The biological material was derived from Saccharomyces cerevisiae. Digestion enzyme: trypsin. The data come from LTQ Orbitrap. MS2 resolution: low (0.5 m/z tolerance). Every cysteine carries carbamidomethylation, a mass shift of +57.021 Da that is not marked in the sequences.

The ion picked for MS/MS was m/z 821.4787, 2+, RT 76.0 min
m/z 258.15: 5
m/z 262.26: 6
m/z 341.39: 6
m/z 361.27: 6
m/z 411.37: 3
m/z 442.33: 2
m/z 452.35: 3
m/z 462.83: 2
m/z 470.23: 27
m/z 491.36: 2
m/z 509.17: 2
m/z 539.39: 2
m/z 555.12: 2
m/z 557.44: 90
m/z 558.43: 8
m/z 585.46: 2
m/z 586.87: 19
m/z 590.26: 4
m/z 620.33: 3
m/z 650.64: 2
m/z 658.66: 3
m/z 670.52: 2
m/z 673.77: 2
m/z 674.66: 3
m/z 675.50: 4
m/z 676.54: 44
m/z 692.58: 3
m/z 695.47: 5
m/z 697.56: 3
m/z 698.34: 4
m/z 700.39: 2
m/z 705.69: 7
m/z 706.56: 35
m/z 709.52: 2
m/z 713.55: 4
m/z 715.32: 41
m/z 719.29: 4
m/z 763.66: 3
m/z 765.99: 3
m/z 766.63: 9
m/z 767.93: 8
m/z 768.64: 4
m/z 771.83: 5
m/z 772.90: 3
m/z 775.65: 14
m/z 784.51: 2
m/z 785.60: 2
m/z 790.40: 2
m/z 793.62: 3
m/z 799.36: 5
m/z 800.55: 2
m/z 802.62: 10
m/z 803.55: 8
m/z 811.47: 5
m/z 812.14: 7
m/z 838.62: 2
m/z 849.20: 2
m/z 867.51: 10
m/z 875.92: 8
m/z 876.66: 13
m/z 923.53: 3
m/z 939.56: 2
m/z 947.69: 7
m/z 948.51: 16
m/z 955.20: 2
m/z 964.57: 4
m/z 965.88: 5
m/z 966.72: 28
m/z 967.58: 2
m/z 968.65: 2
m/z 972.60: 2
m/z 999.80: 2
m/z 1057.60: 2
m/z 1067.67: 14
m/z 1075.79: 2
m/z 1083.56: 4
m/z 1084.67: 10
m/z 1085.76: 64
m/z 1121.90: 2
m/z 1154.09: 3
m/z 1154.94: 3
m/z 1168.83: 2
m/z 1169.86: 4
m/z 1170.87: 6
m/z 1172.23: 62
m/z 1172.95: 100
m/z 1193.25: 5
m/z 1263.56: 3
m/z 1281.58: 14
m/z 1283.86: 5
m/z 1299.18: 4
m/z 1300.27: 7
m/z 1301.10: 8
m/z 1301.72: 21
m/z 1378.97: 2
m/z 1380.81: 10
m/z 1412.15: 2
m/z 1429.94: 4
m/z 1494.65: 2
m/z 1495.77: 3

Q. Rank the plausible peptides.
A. VIQEPQATVLPVVDK(+6.02), confident

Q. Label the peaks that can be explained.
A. 341.39 -> b3; 442.33 -> a4; 452.35 -> b4-H2O; 470.23 -> b4; 539.39 -> a5; 586.87 -> y11^2; 676.54 -> y6; 695.47 -> b6; 706.56 -> y13-H2O^2; 715.32 -> y13^2; 766.63 -> b7; 775.65 -> y7; 867.51 -> b8; 876.66 -> y8; 947.69 -> y9; 948.51 -> b9-H2O; 966.72 -> b9; 967.58 -> b9+i; 1075.79 -> y10; 1172.95 -> y11; 1283.86 -> y12-H2O; 1301.72 -> y12; 1429.94 -> y13

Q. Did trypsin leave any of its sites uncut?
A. None were missed.